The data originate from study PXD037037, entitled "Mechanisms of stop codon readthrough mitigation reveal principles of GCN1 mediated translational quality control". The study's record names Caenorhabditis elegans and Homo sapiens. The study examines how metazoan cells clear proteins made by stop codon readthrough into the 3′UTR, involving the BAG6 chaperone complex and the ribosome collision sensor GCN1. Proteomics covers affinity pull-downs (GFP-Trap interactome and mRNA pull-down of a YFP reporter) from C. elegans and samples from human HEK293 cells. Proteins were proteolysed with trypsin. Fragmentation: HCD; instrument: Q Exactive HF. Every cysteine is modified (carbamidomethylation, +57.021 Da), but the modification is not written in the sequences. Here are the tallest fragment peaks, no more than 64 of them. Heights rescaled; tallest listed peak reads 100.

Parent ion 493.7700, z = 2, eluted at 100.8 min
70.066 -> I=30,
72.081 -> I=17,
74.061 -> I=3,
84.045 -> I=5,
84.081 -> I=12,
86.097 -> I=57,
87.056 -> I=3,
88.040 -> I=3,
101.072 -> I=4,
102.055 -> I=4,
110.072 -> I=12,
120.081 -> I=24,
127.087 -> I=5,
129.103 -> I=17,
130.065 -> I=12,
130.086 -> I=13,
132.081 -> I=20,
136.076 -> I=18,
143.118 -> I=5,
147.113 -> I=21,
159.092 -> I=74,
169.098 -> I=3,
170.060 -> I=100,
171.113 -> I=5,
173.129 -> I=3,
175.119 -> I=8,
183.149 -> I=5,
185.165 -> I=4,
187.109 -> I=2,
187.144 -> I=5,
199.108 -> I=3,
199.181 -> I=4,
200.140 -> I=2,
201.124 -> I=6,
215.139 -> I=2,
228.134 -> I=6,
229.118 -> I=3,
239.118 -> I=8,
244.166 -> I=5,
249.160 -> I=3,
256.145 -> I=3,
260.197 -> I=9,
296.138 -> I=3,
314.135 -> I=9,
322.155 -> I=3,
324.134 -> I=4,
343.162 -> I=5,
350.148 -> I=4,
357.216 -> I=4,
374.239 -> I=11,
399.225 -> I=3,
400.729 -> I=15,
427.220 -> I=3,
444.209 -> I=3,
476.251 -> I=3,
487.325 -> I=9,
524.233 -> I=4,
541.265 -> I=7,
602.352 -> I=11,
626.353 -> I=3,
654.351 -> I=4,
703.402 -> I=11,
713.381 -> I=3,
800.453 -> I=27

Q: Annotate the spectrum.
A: y1 +K 147.113, y2 +L 260.197, y3 +N 374.239, y4 +L 487.325, y4²⁺ 244.166, y5 +D 602.352, y6 +T 703.402, y7 +P 800.453, y7²⁺ 400.729, y1-H2O 129.103, y1-NH3 130.086, y3-NH3 357.216, a2 256.145, internal PT-CO 171.113, internal PT 199.108, internal LN-CO 200.140, internal DL-CO 201.124, internal LN 228.134, internal DL 229.118, internal PTD 314.135, internal DLN 343.162, internal PTDL 427.220, internal TDLN 444.209, internal PTDLN 541.265, internal PTDLNL 654.351, P immonium 70.066, T immonium 74.061, K-NH3 immonium 84.081, L/I immonium 86.097, N immonium 87.056, D immonium 88.040, W immonium 159.092

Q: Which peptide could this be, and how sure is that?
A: WPTDLNLK
Confidence: secure

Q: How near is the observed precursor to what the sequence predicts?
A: m/z calculated: 493.7689. Resulting error: +2.2 ppm.

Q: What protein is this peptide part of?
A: ASC-1 (trip-4, G5EDK1, Caenorhabditis elegans), residues 307 to 314.